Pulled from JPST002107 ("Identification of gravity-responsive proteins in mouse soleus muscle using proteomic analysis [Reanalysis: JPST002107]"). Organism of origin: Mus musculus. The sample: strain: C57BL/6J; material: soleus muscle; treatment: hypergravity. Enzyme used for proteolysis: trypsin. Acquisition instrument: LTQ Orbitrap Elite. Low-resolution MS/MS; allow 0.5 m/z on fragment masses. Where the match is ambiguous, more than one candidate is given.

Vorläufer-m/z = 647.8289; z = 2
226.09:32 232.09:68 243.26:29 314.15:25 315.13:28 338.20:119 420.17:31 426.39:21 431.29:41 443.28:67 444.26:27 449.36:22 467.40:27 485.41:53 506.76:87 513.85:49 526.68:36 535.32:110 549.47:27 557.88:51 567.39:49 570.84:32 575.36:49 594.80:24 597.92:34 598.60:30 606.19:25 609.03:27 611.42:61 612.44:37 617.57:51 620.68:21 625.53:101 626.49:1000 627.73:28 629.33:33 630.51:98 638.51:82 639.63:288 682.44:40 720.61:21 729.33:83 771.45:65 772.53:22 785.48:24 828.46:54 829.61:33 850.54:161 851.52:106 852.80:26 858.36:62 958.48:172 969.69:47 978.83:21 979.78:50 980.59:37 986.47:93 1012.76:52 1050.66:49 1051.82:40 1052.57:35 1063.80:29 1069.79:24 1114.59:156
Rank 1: GPAGPSGPVGK[Carbamyl]DGR (80%)
Peak identities:
* 535.32 = y11^2
* 506.76 = y10^2
* 638.51 = precursor-H2O^2
* 232.09 = y2
* 771.45 = y7
* 828.46 = y8
* 575.36 = y5
* 829.61 = y8 13C
* 226.09 = b3
* 467.40 = b6
* 772.53 = y7 13C